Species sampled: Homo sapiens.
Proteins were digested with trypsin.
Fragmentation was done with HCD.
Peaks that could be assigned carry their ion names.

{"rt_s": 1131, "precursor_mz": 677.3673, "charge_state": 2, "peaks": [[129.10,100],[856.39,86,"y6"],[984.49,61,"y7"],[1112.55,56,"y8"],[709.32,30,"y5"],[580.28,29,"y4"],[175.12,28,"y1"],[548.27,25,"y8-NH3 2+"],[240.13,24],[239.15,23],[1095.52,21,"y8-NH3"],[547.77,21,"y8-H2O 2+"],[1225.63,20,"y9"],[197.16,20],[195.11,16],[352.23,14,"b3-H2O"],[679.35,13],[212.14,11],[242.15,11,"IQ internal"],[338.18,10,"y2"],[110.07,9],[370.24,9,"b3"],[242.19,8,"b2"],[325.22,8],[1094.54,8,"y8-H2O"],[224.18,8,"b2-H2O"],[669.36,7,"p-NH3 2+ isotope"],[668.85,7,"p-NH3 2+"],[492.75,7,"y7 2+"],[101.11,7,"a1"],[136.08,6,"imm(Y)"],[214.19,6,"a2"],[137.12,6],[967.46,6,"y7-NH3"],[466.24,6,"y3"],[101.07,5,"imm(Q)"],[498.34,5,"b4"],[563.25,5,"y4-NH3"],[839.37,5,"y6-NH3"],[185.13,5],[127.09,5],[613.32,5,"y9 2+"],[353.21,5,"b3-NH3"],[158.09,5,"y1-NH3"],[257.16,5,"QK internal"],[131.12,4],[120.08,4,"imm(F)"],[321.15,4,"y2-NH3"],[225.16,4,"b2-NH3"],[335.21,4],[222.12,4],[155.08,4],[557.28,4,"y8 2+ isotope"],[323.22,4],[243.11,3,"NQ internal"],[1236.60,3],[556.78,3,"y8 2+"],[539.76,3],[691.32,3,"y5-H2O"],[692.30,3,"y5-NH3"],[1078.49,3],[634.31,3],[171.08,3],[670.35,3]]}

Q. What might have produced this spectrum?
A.
1. KIQKFENQYR [near certain, 99%]

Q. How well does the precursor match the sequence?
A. Computed m/z 677.3673, giving 0.0 ppm error.

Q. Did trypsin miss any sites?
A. Missed cleavage count: 2; located after K1 and K4.

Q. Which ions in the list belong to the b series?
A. b2, b3 and b4.

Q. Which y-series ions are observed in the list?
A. y1, y2, y3, y4, y5, y6, y7, y8 and y9.